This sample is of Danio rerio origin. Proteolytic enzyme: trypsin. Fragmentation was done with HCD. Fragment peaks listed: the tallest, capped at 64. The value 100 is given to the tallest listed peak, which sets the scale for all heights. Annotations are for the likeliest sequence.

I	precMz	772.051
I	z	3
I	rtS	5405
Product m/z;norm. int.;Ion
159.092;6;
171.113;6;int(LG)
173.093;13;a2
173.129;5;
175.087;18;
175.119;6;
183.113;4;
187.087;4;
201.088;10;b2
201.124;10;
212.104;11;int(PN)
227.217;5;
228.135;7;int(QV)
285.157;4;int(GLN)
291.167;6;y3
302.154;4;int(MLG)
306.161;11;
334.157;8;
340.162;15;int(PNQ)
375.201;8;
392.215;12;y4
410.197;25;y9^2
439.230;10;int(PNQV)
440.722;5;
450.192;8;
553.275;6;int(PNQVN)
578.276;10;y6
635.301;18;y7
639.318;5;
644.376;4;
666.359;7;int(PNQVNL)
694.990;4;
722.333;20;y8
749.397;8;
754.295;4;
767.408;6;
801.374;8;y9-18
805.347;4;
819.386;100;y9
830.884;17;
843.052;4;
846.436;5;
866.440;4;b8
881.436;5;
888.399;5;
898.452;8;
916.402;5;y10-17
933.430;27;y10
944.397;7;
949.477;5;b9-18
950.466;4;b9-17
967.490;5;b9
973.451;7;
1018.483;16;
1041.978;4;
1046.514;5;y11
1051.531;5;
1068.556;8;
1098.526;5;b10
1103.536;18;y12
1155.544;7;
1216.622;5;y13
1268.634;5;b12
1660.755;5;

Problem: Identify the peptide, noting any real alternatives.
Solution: AEPNQVNLTMLGLNPSGGETGSK (almost certain)
Likely co-fragmented peptide: FWEVISDEHGIDPTGSYHGDSDLQLDR [z=4] - y1 175.119, b2 334.157, y5 644.376, y7 846.436, y9 1018.483, y10 1155.544, y15 1660.755